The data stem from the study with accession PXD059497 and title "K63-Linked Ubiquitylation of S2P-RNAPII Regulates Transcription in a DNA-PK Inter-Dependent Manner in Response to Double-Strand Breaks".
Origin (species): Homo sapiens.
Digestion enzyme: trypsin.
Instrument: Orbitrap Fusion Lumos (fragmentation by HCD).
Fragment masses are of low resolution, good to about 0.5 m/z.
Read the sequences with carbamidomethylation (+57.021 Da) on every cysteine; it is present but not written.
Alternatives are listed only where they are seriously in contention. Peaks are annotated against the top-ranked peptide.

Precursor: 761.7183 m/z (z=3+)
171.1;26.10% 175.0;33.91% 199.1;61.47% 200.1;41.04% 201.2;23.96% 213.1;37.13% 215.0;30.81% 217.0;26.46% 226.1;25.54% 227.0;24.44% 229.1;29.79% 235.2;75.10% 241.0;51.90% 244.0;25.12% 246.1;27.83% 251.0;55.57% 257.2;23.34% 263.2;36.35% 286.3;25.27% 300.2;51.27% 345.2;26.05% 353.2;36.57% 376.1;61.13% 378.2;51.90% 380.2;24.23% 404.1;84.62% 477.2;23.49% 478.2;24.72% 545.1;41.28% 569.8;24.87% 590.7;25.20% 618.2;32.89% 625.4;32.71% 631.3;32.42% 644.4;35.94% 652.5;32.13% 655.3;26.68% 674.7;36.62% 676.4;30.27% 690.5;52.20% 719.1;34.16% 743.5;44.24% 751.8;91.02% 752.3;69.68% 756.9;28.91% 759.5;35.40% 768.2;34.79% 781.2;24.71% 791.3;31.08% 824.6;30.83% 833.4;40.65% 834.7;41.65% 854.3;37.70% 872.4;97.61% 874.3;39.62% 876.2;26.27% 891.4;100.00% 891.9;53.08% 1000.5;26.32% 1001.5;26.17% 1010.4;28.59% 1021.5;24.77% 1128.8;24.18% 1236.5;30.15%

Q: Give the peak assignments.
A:
mz,ion
891.4,y16++
872.4,y8
751.8,y14++
404.1,b3
376.1,a3
241.0,b2
743.5,y7
833.4,y15++
213.1,a2
644.4,y6
618.2,b5
1010.4,b18-H2O++
246.1,y2
1000.5,y9
345.2,y3
781.2,b6

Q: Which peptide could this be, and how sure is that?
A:
- [Gln->pyro-Glu]-QEYVDYSESAKKEVVAEVVK (99%)

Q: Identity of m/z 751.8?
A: At m/z 751.8: y14++, corresponding to the last 14 residues (SESAKKEVVAEVVK), charge 2+.

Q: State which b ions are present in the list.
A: b2, b3, b5 and b6.

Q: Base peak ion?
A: That peak, m/z 891.4, is y16++: the last 16 residues (DYSESAKKEVVAEVVK), charge 2+.

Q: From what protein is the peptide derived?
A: H/ACA ribonucleoprotein complex subunit DKC1 (DKC1, O60832), residues 414 to 433.